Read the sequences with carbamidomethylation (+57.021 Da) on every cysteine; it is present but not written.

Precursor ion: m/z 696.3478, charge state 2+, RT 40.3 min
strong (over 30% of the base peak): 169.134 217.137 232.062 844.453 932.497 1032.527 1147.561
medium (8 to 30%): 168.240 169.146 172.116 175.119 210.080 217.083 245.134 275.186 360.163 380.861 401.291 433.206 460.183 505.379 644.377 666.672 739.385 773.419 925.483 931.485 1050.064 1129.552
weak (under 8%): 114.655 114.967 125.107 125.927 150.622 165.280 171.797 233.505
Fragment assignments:
ion	m/z
y1	175.119
y3	401.291
y5	644.377
y6	773.419
y7	844.453
y8	931.485
y9	1032.527
y10	1147.561
b2	245.134
b3	360.163
y10-H2O	1129.552
a2	217.137
int DT	217.083
Peptide: LMDTSAEQDLIR
Match probability: 99%
Modified residues: none | Calculated mass: 1390.6762 Da | Precursor mass error: +3.5 ppm | Protein's organism: Homo sapiens | Order not shown by the fragments: L1-M2, Q8-D9

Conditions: Organism of origin: Homo sapiens. Fragmentation used: HCD.